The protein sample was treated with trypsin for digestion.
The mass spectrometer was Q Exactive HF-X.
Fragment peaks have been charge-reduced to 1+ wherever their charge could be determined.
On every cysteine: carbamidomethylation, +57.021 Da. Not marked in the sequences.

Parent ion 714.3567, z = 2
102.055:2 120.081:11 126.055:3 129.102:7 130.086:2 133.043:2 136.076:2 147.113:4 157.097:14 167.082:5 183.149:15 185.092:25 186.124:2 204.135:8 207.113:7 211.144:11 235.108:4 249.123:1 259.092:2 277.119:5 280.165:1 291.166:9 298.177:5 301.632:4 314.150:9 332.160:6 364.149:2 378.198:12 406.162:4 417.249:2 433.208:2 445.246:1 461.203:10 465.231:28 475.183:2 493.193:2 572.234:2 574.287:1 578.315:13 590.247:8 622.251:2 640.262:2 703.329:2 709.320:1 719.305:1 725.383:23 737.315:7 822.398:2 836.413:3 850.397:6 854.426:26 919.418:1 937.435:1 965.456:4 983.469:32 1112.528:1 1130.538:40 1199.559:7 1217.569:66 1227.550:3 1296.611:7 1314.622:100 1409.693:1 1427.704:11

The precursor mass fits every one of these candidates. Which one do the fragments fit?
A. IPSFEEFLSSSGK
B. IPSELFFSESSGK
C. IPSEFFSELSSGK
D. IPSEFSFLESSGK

A.

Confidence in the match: 99%
Assignments: y1 at 147.113; y2 at 204.135; y3 at 291.166; y4 at 378.198; y5 at 465.231; y6 at 578.315; y7 at 725.383; y8 at 854.426; y9 at 983.469; y10 at 1130.538; y11 at 1217.569; y12 at 1314.622; b2 at 211.144; b3 at 298.177; b4 at 445.246; b5 at 574.287; b6 at 703.329; b7 at 850.397; y1-H2O at 129.102; y1-NH3 at 130.086; y2-H2O at 186.124; y8-H2O at 836.413; y9-H2O at 965.456; y10-H2O at 1112.528; y11-H2O at 1199.559; y12-H2O at 1296.611; b3-H2O at 280.165; a2 at 183.149; a4 at 417.249; a7 at 822.398; precursor at 1427.704; internal PS-CO at 157.097; internal PS-H2O at 167.082; internal PS at 185.092; internal SF-CO at 207.113; internal SF at 235.108; internal FE-CO at 249.123; internal EE at 259.092; internal FE at 277.119; internal PSF-H2O at 314.150; internal PSF at 332.160; internal SFE at 364.149; internal FEE at 406.162; internal PSFE at 461.203; internal SFEE at 493.193; internal PSFEE at 590.247; internal PSFEEF at 737.315; imm(E) at 102.055; imm(F) at 120.081